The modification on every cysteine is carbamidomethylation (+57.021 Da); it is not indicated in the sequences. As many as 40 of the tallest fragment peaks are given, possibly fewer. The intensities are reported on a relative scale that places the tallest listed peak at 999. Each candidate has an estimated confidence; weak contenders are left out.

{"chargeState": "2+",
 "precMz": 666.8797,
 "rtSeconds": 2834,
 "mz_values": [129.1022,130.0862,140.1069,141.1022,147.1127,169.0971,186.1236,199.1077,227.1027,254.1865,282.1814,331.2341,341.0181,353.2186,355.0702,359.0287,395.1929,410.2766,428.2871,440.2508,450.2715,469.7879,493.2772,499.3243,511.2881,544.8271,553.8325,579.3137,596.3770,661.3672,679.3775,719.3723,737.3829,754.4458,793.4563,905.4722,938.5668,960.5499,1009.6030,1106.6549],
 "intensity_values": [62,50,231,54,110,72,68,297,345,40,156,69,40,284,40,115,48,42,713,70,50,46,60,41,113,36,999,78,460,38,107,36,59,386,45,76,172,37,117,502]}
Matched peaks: 147.1127: y(1), 331.2341: y(2), 428.2871: y(3), 499.3243: y(4), 596.3770: y(5), 754.4458: y(7), 938.5668: y(8), 469.7879: y(8)^2, 1009.6030: y(9), 1106.6549: y(10), 553.8325: y(10)^2, 227.1027: b(2), 395.1929: b(4), 579.3137: b(5), 737.3829: b(7), 905.4722: b(9), 129.1022: y(1)-H2O, 130.0862: y(1)-NH3, 410.2766: y(3)-H2O, 544.8271: y(10)-H2O^2, 719.3723: b(7)-H2O, 199.1077: a(2), 141.1022: int(PA-CO), 169.0971: int(PA), 254.1865: int(PK[Propionyl]-CO), 282.1814: int(PK[Propionyl]), 353.2186: int(PAK[Propionyl]), 440.2508: int(PAK[Propionyl]S), 450.2715: int(PAPK[Propionyl]), 511.2881: int(PAK[Propionyl]SA)
Peptide call: PEPAK[Propionyl]SAPAPK[Propionyl]K
Assignment confidence: 90%
Mods: propionylation on K5 and propionylation on K11 | Matched intensity: 88% | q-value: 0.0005 | Precursor neutral mass: 1331.745 Da | Order not fixed by the main ion series: P1-E2, S6-A7

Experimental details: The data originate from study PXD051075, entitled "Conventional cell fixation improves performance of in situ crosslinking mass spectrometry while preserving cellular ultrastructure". Species listed for the study: Escherichia coli and Homo sapiens. Recorded for this sample: strain: A549; material: cells; treatment: 4% formaldehyde fixation; dose: 1 mM labeling reagent; time: 30 min labeling; medium: Ham's F-12K with 10% FBS. For digestion, trypsin was used. Acquisition: HCD on Orbitrap Eclipse.